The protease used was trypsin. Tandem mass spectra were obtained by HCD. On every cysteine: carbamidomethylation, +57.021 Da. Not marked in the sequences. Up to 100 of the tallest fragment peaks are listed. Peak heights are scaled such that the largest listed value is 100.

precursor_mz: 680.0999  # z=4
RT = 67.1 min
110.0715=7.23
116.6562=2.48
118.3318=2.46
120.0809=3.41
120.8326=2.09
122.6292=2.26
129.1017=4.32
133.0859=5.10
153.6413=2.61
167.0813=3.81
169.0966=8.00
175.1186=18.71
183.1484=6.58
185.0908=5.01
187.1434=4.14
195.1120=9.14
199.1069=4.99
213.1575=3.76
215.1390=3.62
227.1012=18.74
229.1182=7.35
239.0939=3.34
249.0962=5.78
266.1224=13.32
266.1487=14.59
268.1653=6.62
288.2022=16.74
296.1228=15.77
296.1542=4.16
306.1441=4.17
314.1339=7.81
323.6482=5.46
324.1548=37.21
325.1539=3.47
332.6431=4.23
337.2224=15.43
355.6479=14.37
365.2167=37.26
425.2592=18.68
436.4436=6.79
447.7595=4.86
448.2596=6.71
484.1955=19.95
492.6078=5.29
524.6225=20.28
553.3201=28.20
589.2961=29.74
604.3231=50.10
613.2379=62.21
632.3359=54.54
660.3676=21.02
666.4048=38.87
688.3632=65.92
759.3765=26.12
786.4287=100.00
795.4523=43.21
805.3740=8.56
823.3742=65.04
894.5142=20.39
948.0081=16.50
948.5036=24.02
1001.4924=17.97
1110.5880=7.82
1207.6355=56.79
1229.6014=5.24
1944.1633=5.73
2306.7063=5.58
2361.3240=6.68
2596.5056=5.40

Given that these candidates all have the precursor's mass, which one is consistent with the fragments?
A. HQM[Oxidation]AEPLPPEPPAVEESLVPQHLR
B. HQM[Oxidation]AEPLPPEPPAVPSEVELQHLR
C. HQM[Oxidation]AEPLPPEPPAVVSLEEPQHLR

HQM[Oxidation]AEPLPPEPPAVPSEVELQHLR, listed as B. The number of matched b and y ions is 15 for A, 20 for B and 15 for C.

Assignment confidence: probable
Peaks accounted for: immonium H at 110.07; int. PS-18 at 167.08; int. PA at 169.10; y(1) at 175.12; int. PS at 185.09; int. PP at 195.11; int. EP-28 at 199.11; int. EP at 227.10; int. EV at 229.12; b(2)-17 at 249.10; b(2) at 266.12; int. PPA at 266.15; int. PAV at 268.17; y(2) at 288.20; int. PSE-18 at 296.12; int. PPE-18 at 306.14; int. PSE at 314.13; int. PPE at 324.15; b(6)^2 at 355.65; int. PPAV at 365.22; y(3) at 425.26; y(7)^2 at 447.76; b(4) at 484.20; y(14)^3 at 524.62; y(4) at 553.32; int. PPEPPA at 589.30; y(10)^2 at 604.32; b(5) at 613.24; y(17)^3 at 632.34; y(5) at 666.40; b(7)-64 at 759.38; y(14)^2 at 786.43; y(6) at 795.45; b(7) at 823.37; y(7) at 894.51; y(17)^2 at 948.01; y(17)^2 M+1 at 948.50; y(9) at 1110.59; y(10) at 1207.64